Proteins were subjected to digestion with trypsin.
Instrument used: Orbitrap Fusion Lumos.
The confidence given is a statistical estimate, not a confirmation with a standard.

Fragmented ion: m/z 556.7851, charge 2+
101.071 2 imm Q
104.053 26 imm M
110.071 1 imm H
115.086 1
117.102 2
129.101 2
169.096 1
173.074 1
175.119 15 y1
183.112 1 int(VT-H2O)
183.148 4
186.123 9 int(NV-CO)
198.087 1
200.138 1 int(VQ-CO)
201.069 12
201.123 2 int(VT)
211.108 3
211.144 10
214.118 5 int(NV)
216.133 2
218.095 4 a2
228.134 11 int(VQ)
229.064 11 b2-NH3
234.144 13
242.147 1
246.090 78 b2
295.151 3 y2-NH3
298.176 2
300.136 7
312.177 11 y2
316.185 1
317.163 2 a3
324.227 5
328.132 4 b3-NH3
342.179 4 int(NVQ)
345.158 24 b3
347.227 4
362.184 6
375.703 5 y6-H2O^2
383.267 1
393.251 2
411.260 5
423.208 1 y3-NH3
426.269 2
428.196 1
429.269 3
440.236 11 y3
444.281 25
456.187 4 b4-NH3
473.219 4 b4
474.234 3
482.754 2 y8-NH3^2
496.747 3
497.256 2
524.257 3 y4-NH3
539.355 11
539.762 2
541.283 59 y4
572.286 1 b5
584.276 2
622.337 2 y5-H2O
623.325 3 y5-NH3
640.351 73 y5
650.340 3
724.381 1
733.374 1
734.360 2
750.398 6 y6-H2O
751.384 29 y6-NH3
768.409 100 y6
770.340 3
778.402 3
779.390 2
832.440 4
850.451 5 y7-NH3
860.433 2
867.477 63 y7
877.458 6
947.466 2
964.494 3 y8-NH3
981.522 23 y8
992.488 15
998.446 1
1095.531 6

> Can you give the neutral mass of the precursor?
1111.556 Da = 2 × (m/z − 1.00728).

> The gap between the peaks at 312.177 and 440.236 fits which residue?
The difference is 128.059, which corresponds to glutamine (Q), residue mass 128.059.

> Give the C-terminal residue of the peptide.
Residue: arginine (R).

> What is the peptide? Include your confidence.
MNVQVTQHR, probability 0.99

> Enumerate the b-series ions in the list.
b2, b3, b4 and b5.